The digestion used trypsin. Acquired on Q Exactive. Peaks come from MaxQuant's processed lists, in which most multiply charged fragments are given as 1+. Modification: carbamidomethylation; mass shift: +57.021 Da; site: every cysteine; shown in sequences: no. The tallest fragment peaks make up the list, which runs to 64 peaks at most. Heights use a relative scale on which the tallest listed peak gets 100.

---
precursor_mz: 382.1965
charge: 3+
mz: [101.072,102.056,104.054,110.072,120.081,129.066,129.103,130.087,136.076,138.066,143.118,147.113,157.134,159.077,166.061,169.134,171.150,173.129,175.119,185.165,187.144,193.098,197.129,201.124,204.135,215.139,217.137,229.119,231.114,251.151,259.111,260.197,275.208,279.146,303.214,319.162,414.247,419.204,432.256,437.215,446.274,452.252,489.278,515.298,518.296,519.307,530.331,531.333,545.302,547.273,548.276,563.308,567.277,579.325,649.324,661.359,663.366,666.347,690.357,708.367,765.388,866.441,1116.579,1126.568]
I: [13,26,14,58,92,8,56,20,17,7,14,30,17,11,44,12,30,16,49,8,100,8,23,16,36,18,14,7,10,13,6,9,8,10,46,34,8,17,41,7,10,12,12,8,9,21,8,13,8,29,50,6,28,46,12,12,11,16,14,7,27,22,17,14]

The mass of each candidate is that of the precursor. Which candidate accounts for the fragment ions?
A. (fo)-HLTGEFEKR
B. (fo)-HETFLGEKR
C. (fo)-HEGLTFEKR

Candidate A: (fo)-HLTGEFEKR. Ion types: b and y; matched: 10 for A, 5 for B and 5 for C.

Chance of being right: 0.90
Annotated peaks:
m/z 120.081: F immonium
m/z 110.072: H immonium
m/z 175.119: y1
m/z 579.325: y4
m/z 303.214: y2
m/z 166.061: b1
m/z 432.256: y3
m/z 765.388: y6
m/z 102.056: E immonium
m/z 866.441: y7
m/z 419.204: b4-H2O
m/z 690.357: y5-H2O
m/z 251.151: a2
m/z 279.146: b2
m/z 414.247: y3-H2O
m/z 138.066: a1
m/z 437.215: b4
m/z 708.367: y5